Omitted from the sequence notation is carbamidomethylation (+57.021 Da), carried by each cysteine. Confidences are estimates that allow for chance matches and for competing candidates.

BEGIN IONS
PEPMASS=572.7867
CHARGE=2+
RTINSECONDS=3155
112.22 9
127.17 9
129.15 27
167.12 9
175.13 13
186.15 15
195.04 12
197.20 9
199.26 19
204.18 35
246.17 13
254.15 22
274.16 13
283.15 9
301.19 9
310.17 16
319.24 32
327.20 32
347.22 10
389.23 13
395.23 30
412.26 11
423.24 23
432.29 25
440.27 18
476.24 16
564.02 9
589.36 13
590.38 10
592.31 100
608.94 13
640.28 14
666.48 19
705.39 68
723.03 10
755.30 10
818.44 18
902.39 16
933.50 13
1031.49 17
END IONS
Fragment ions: [(204.18, "y2 +GK"), (319.24, "y3 +D"), (432.29, "y4 +L"), (592.31, "y5 +C"), (705.39, "y6 +I"), (818.44, "y7 +L"), (933.50, "y8 +D"), (327.20, "b3 +[+26.0157]-QGD"), (440.27, "b4 +L"), (129.15, "y1-H2O"), (186.15, "y2-H2O"), (301.19, "y3-H2O"), (195.04, "b2-NH3"), (310.17, "b3-NH3"), (423.24, "b4-NH3"), (127.17, "a1"), (412.26, "a4"), (564.02, "precursor-H2O 2+")]
Candidates:
#1 [+26.0157]-QGDLICLDGK [probable]
Modified residues: an acetaldehyde adduct on the N-terminus | Bonds covered: 7 of 9 | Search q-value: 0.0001

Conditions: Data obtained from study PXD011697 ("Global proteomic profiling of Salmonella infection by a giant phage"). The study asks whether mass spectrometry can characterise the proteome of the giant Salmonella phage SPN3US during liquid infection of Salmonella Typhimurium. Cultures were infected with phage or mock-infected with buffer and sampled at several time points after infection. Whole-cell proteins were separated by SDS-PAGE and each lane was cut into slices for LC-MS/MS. Recorded for this sample: organism: Salmonella enterica serovar Typhimurium; material: cells; medium: M9CA medium with glucose. Proteolysis was carried out with trypsin. The peptides were measured on Orbitrap Fusion Lumos. Fragment masses are of low resolution, good to about 0.5 m/z.